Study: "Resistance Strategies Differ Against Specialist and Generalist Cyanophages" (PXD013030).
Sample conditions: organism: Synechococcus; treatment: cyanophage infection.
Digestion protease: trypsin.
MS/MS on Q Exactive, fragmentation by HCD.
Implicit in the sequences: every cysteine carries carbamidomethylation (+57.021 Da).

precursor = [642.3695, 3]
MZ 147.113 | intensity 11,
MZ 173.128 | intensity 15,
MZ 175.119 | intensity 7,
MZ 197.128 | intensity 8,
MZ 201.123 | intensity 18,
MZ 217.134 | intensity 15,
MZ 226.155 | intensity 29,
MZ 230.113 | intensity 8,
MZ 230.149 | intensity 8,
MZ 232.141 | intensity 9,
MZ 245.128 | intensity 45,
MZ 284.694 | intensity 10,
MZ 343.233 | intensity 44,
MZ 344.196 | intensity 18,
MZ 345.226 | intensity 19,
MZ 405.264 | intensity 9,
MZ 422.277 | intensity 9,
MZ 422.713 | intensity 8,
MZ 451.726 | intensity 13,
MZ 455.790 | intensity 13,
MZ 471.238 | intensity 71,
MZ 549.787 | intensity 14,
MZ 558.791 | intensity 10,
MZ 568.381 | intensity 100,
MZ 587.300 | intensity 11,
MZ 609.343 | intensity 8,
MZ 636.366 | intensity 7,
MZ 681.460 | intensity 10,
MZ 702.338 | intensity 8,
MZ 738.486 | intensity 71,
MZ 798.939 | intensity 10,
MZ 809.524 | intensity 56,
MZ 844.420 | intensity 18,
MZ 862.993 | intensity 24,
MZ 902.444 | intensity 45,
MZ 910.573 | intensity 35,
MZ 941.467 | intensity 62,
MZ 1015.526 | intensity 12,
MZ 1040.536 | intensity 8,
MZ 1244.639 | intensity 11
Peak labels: y1 +K 147.113, y3 +PV 343.233, y5 +PK 568.381, y5^2 284.694, y6 +I 681.460, y7 +G 738.486, y8 +A 809.524, y8^2 405.264, y9 +T 910.573, y9^2 455.790, y15^2 798.939, y16^2 +K 862.993, y17^3 +T 609.343, b2 +VT 201.123, b5 +KEE 587.300, b8 +SID 902.444, b8^2 451.726, b9 +L 1015.526, b10^2 +T 558.791, b12 +AG 1244.639, b10-18^2 549.787, a2 173.128, prec-18^3 636.366, int. PV 197.128, int. PK 226.155, int. TAG 230.113, int. TK 230.149, int. PKPV 422.277
First choice: VTKEESIDLTAGIPKPVK
Confidence in the match: near certain
PTMs: none
Chemical formula: C86H149N21O28
Monoisotopic mass: 1924.0881 Da
Error: -0.7 ppm
Intensity explained: 68%
Bond coverage: 12 of 17
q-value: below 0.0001
Order not fixed by the main ion series: S6-D8, P14-K15, P16-V17